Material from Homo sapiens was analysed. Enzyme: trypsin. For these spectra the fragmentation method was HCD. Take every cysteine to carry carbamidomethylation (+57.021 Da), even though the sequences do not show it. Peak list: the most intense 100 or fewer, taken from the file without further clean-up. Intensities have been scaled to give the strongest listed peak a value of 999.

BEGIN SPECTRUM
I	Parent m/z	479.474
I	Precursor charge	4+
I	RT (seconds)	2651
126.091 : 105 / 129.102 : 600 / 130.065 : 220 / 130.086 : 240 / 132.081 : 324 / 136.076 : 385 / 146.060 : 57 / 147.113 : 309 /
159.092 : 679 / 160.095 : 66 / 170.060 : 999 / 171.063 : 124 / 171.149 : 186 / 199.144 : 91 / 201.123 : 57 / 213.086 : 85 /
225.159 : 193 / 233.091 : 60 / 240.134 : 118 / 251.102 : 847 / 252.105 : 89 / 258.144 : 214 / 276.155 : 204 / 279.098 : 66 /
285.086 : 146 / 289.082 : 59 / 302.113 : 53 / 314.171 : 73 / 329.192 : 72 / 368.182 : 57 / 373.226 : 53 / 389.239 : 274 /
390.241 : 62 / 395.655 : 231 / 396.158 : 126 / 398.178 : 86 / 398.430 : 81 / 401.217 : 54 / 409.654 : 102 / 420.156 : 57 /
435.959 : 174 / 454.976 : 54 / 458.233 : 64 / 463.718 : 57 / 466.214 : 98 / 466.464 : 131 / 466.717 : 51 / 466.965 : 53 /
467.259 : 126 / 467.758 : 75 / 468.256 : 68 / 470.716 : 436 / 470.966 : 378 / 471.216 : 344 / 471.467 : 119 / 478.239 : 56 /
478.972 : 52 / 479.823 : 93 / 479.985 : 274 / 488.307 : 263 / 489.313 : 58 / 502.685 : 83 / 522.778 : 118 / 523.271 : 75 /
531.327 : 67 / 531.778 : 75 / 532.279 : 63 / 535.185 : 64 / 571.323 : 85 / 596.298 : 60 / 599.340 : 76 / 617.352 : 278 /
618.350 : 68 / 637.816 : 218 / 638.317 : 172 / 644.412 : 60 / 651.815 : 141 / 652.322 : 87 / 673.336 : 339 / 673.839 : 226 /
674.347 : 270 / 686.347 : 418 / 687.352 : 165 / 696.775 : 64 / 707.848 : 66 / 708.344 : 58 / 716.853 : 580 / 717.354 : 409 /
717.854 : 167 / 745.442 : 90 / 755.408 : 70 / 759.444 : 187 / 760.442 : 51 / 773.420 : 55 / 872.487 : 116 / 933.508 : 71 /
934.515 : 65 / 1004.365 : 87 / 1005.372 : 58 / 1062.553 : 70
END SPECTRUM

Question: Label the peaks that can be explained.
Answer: y1 +K (147.113), y2 +E (276.155), y3 +L (389.239), y4 +V (488.307), y5 +E (617.352), y6 +K (745.442), y6²⁺ (373.226), y8 +GM (933.508), y8²⁺ (467.259), y9 +E (1062.553), y9²⁺ (531.778), y10²⁺ +E (596.298), b2 +WD (302.113), y1-H2O (129.102), y1-NH3 (130.086), y2-H2O (258.144), y5-H2O (599.340), y9-H2O²⁺ (522.778), y11-H2O²⁺ (637.816), y12-H2O²⁺ (673.336), y13-H2O²⁺ (716.853), Y immonium (136.076), W immonium (159.092), W immonium+i (160.095), y3+i (390.241), y8²⁺+i (467.758), y8²⁺+2i (468.256), y4+i (489.313), y9²⁺+i (532.279), y5+i (618.350), y11-H2O²⁺+i (638.317), y12-H2O²⁺+i (673.839), y12-H2O²⁺+2i (674.347), y13-H2O²⁺+i (717.354), y13-H2O²⁺+2i (717.854), y8+i (934.515)

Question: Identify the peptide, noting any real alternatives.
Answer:
  WDYSATEEGMKEVLEK (99%)

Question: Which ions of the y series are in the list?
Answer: y1, y2, y3, y4, y5, y6, y8, y9 and y10.

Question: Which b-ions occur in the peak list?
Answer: b2.

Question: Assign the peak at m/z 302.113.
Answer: The ion b2 gives the peak at m/z 302.113; it corresponds to the first 2 residues (WD), charge 1+.